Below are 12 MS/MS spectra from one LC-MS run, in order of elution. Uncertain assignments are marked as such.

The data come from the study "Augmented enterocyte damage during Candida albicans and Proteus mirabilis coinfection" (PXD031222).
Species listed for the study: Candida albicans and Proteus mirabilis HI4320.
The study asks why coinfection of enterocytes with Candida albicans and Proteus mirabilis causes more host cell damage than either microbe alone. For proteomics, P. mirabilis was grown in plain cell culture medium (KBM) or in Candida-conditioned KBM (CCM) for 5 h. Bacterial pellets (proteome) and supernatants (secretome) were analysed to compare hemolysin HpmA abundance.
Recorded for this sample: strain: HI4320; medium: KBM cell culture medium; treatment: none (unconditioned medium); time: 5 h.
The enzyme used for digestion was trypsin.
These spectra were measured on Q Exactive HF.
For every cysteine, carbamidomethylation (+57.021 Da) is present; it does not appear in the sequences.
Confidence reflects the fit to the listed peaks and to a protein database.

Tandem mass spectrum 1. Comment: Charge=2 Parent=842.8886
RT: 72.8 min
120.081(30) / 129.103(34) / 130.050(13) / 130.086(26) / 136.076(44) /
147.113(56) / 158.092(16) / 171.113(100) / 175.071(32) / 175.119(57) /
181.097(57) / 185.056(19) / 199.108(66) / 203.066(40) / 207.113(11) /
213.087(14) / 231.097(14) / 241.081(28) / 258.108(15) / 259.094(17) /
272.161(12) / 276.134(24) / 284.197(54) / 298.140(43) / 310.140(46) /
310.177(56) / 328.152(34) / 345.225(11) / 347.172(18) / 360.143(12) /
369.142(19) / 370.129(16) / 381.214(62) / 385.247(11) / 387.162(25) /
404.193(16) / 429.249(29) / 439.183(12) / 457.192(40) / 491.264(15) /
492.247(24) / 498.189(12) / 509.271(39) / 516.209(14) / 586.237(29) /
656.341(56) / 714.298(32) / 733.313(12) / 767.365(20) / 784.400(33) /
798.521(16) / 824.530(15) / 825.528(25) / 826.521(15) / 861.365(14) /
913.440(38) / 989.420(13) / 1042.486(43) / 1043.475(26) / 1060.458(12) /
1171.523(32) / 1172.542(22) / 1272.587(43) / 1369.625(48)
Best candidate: DSLPTEEEQFQAYK
Match confidence: 99%
Monoisotopic mass: 1683.7628 Da | Explained intensity: 74%
Peaks accounted for:
- y1+, 147.113
- y2+, 310.177
- y3+, 381.214
- y4+, 509.271
- y5+, 656.341
- y6+, 784.400
- y7+, 913.440
- y8+, 1042.486
- y9+, 1171.523
- y10+, 1272.587
- y11+, 1369.625
- b2+, 203.066
- y1-H2O+, 129.103
- y1-NH3+, 130.086
- y4-H2O+, 491.264
- y4-NH3+, 492.247
- y6-NH3+, 767.365
- b2-H2O+, 185.056
- b3-H2O+, 298.140
- a2+, 175.071
- PT-CO internal, 171.113
- PT-H2O internal, 181.097
- PT internal, 199.108
- TE-H2O internal, 213.087
- TE internal, 231.097
- EE-H2O internal, 241.081
- EQ internal, 258.108
- EE internal, 259.094
- QF internal, 276.134
- PTE-H2O internal, 310.140
- PTE internal, 328.152
- FQA internal, 347.172
- TEE internal, 360.143
- QFQ internal, 404.193
- PTEE internal, 457.192
- PTEEE internal, 586.237
- PTEEEQ internal, 714.298
- immonium F, 120.081
- immonium Y, 136.076

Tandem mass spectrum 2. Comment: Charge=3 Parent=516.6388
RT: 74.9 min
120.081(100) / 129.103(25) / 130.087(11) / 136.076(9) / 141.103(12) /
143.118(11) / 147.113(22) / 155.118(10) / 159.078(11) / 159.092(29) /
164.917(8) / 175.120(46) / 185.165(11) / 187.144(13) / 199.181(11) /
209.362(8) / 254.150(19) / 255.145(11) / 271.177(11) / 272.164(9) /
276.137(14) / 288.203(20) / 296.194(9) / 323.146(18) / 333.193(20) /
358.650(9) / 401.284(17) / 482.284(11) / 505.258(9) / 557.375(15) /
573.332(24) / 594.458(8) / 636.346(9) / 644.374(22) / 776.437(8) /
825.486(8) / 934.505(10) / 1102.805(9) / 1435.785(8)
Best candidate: NAHVTLLNQGVLLR
Match confidence: 90%
Monoisotopic mass: 1546.8944 Da | Explained intensity: 21%
Peaks accounted for:
- y1+, 175.120
- y2+, 288.203
- y3+, 401.284
- y5+, 557.375
- b3+, 323.146
- b6+, 636.346
- y2-NH3+, 271.177

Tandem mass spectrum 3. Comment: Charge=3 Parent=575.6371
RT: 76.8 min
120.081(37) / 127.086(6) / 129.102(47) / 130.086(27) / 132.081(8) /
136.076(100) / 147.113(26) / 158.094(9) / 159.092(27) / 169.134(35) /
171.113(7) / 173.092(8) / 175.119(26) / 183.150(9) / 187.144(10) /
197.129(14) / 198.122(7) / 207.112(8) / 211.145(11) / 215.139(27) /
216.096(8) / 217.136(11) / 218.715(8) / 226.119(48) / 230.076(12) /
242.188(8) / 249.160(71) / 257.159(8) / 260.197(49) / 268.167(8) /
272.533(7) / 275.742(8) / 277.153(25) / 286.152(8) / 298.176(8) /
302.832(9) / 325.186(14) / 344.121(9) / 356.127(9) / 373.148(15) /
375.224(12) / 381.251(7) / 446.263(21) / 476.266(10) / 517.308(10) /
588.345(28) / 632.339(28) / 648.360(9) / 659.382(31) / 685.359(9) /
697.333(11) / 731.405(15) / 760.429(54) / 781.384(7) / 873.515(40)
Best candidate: NDNKPLSPQVWADLK
Match confidence: 99%
Monoisotopic mass: 1723.8893 Da | Explained intensity: 31%
Peaks accounted for:
- y1+, 147.113
- y2+, 260.197
- y3+, 375.224
- y4+, 446.263
- y5+, 632.339
- y6+, 731.405
- b2+, 230.076
- b3+, 344.121
- y1-H2O+, 129.102
- y1-NH3+, 130.086
- y2-H2O+, 242.188
- b14-NH3++, 781.384
- PLS internal, 298.176
- PQV internal, 325.186
- WAD internal, 373.148
- PQVWAD internal, 697.333
- immonium W, 159.092
Likely interfering peptide: LYLTAAATAVR, 2+, precursor 575.33. Ions: y1+ 175.119, b2+ 277.153, y5+ 517.308, y6+ 588.345, y7+ 659.382, y8+ 760.429, y9+ 873.515

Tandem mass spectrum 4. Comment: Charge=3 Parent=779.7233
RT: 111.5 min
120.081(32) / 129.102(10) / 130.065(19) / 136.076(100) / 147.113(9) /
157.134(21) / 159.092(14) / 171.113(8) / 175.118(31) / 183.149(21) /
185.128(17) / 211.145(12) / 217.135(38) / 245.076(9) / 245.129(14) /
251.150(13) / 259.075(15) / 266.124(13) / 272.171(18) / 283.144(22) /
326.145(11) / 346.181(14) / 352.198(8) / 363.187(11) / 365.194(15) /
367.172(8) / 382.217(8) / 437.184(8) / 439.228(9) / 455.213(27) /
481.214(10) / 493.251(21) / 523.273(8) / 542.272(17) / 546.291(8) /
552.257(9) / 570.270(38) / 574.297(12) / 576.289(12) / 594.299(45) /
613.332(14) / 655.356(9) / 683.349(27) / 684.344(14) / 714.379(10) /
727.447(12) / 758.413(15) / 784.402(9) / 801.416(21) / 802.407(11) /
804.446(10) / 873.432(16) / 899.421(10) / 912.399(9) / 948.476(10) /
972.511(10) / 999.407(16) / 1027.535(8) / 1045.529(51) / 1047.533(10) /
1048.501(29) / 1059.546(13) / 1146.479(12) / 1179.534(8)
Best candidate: LNHQTPIEDMIPFSTHITDK
Match confidence: 99%
Monoisotopic mass: 2336.1471 Da | Explained intensity: 44%
Peaks accounted for:
- y1+, 147.113
- y3+, 363.187
- y5+, 613.332
- y6+, 714.379
- y7+, 801.416
- y8+, 948.476
- y9+, 1045.529
- y9++, 523.273
- b3+, 365.194
- b4+, 493.251
- b5+, 594.299
- b6++, 346.181
- b7+, 804.446
- b9+, 1048.501
- b10+, 1179.534
- y1-H2O+, 129.102
- y9-H2O+, 1027.535
- b5-H2O+, 576.289
- STH internal, 326.145
- THI internal, 352.198
- HQT internal, 367.172
- STHI internal, 439.228
- PIED internal, 455.213
- NHQT internal, 481.214
- PFSTH internal, 570.270
- PFSTHI internal, 683.349
- immonium F, 120.081

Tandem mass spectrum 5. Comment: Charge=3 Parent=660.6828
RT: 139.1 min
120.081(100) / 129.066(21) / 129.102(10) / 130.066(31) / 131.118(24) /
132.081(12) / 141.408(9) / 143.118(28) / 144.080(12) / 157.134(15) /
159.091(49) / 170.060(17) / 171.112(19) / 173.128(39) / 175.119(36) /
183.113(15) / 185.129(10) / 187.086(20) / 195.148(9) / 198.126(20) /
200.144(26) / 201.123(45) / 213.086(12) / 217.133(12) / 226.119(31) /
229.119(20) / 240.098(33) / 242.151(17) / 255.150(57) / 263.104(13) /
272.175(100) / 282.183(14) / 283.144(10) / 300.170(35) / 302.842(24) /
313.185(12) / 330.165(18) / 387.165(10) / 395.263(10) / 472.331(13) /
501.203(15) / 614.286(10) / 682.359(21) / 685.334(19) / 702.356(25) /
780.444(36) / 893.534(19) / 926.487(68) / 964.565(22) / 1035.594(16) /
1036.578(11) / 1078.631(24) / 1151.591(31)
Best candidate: WLVTVETPQPFHIEGAR
Match confidence: 90%
Monoisotopic mass: 1979.0265 Da | Explained intensity: 35%
Peaks accounted for:
- y1+, 175.119
- y6+, 682.359
- b2+, 300.170
- b8+, 926.487
- b10+, 1151.591
- a2+, 272.175
- TVE internal, 330.165
- immonium F, 120.081
- immonium W, 159.091

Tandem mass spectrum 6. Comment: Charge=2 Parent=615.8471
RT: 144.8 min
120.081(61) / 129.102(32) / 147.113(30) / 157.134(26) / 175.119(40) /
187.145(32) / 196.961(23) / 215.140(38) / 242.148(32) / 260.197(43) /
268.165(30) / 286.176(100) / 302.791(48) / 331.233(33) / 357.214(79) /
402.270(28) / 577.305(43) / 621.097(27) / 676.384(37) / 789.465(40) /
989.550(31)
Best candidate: AGIAEIVTAMVR
Match confidence: 90%
Monoisotopic mass: 1229.6802 Da | Explained intensity: 26%
Peaks accounted for:
- y1+, 175.119
- y5+, 577.305
- y6+, 676.384
- y7+, 789.465
- y9+, 989.550
- b3+, 242.148

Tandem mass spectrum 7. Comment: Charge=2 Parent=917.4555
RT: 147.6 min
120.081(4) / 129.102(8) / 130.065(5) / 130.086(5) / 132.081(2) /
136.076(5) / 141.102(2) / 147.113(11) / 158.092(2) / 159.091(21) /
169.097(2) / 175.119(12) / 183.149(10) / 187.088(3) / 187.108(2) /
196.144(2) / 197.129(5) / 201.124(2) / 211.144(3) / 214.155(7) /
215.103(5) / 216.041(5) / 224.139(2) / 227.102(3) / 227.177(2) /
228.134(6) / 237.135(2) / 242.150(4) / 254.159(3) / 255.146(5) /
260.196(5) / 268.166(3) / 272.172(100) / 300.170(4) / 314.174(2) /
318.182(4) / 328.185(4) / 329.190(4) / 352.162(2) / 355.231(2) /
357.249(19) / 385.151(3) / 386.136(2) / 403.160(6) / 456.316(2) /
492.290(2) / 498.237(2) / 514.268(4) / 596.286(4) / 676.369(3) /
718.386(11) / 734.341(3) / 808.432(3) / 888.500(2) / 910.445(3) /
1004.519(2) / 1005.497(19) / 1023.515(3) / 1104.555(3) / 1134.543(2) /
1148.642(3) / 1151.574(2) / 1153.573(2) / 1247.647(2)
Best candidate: VDIWTDVPGIYSTDPR
Match confidence: 90%
Monoisotopic mass: 1832.8945 Da | Explained intensity: 53%
Peaks accounted for:
- y1+, 175.119
- y2+, 272.172
- y9+, 1005.497
- y10+, 1104.555
- b2+, 215.103
- b3+, 328.185
- b4+, 514.268
- y1-NH3+, 158.092
- y2-H2O+, 254.159
- y2-NH3+, 255.146
- a2+, 187.108
- VP internal, 197.129
- PGI internal, 268.166
- IW internal, 300.170
- WTD-H2O internal, 385.151
- WTD internal, 403.160
- immonium Y, 136.076
- immonium W, 159.091

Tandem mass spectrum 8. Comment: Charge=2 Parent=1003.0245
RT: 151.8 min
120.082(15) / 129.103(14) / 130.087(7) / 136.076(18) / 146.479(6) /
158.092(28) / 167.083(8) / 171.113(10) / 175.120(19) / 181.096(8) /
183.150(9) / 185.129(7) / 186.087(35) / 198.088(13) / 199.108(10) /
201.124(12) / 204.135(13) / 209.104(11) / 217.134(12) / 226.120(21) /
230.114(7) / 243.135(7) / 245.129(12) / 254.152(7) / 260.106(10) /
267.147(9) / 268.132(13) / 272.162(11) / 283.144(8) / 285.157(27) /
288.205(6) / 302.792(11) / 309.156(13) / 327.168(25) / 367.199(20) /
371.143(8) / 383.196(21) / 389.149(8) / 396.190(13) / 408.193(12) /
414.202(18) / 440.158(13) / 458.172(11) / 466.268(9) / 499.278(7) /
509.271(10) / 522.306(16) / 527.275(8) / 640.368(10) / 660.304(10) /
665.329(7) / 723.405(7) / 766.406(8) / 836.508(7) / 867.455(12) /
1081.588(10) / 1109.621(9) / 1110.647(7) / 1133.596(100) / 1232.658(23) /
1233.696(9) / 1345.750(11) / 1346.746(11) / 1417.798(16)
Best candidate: EMQSLALVPQGSIEAYIR
Match confidence: 90%
Monoisotopic mass: 2004.0350 Da | Explained intensity: 33%
Peaks accounted for:
- y1+, 175.120
- y2+, 288.205
- y4+, 522.306
- y10+, 1133.596
- y11+, 1232.658
- y12+, 1345.750
- b3+, 389.149
- b6+, 660.304
- y1-NH3+, 158.092
- b3-H2O+, 371.143
- b4-H2O+, 458.172
- SLA-H2O internal, 254.152
- SLA internal, 272.162
- immonium Y, 136.076
- y12+ isotope, 1346.746
Likely interfering peptide: NAVPTQSILTITSNVVYGK, 2+, precursor 1003.05. Ions: b2+ 186.087, y2+ 204.135, b3+ 285.157, y3+ 367.199, y4+ 466.268, y7+ 766.406, y8+ 867.455, y10+ 1081.588

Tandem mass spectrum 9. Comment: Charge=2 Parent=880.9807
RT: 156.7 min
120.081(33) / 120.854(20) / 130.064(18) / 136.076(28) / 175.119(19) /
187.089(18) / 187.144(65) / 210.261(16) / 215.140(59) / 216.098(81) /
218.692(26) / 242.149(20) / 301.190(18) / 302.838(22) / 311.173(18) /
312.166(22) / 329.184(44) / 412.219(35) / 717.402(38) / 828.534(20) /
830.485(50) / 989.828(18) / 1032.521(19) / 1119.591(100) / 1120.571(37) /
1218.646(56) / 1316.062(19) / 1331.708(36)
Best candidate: TLSQLVSSDLGFALGPR
Match confidence: 90%
Monoisotopic mass: 1759.9468 Da | Explained intensity: 67%
Peaks accounted for:
- y1+, 175.119
- y7+, 717.402
- y8+, 830.485
- y11+, 1119.591
- y12+, 1218.646
- b2+, 215.140
- y3-NH3+, 312.166
- b4-H2O+, 412.219
- a2+, 187.144
- SQ internal, 216.098
- QL internal, 242.149
- LSQ-H2O internal, 311.173
- LSQ internal, 329.184
- immonium F, 120.081

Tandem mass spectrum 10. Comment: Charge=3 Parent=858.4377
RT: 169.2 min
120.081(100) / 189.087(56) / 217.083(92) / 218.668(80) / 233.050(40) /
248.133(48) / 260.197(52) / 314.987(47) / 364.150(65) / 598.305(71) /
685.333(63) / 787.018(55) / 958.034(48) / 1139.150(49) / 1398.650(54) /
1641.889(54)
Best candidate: M(ox)ITHVSPLGSMDLLSQLEVDMLK
Match confidence: 60%
Peaks accounted for:
- y2+, 260.197
- b5+, 598.305
- b6+, 685.333
- b13+, 1398.650

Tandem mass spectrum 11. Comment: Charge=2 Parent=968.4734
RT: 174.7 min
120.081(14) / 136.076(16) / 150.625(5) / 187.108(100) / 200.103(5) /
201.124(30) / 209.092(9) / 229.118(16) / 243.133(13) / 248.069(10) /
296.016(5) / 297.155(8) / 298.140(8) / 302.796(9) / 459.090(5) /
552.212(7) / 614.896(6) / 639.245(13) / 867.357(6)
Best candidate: DLSCYLDLSQLEIAQPA
Match confidence: 90%
Monoisotopic mass: 1934.9295 Da | Explained intensity: 82%
Peaks accounted for:
- y2+, 187.108
- b2+, 229.118
- b5+, 639.245
- b7+, 867.357
- y3-H2O+, 297.155
- b3-H2O+, 298.140
- a2+, 201.124
- AQ internal, 200.103
- LE internal, 243.133
- SC internal, 248.069
- CYLD internal, 552.212
- immonium Y, 136.076

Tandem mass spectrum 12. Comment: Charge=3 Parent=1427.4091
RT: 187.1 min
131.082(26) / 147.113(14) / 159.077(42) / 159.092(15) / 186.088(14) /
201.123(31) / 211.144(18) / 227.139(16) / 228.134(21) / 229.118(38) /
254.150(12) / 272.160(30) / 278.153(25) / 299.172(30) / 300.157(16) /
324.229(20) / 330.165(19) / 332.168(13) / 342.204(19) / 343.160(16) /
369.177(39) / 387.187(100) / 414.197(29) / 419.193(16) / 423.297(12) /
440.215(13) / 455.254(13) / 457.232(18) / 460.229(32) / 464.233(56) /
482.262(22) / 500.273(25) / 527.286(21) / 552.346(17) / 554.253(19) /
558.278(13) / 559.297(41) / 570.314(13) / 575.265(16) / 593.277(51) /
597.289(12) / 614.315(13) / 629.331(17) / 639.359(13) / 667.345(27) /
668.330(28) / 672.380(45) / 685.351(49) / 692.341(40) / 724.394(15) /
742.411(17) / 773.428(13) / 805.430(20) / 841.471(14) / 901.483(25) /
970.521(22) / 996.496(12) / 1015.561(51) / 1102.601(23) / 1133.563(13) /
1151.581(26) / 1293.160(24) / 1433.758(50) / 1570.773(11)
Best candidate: SALDINALSELLDIDIPPHQVITQSYPSFSPLLVEWMK
Match confidence: 90%
Monoisotopic mass: 4279.2126 Da | Explained intensity: 81%
Peaks accounted for:
- y1+, 147.113
- y2+, 278.153
- y3+, 464.233
- y4+, 593.277
- y5+, 692.341
- y6+, 805.430
- y8+, 1015.561
- y9+, 1102.601
- y12+, 1433.758
- b2+, 159.077
- b3+, 272.160
- b4+, 387.187
- b5+, 500.273
- b6+, 614.315
- b7+, 685.351
- y4-H2O+, 575.265
- y7-NH3+, 901.483
- b3-H2O+, 254.150
- b4-H2O+, 369.177
- b5-H2O+, 482.262
- b6-NH3+, 597.289
- b7-H2O+, 667.345
- b7-NH3+, 668.330
- b10-H2O+, 996.496
- a2+, 131.082
- NA internal, 186.088
- LS internal, 201.123
- IP internal, 211.144
- IN internal, 228.134
- LD internal, 229.118
- INA internal, 299.172
- ALD internal, 300.157
- PLL internal, 324.229
- LSE internal, 330.165
- LDI internal, 342.204
- DIN internal, 343.160
- DINA internal, 414.197
- PSFS internal, 419.193
- PLLV internal, 423.297
- LDID internal, 457.232
- PPHQ internal, 460.229
- PPHQV internal, 559.297
- PSFSPL internal, 629.331
- PPHQVI internal, 672.380
- immonium W, 159.092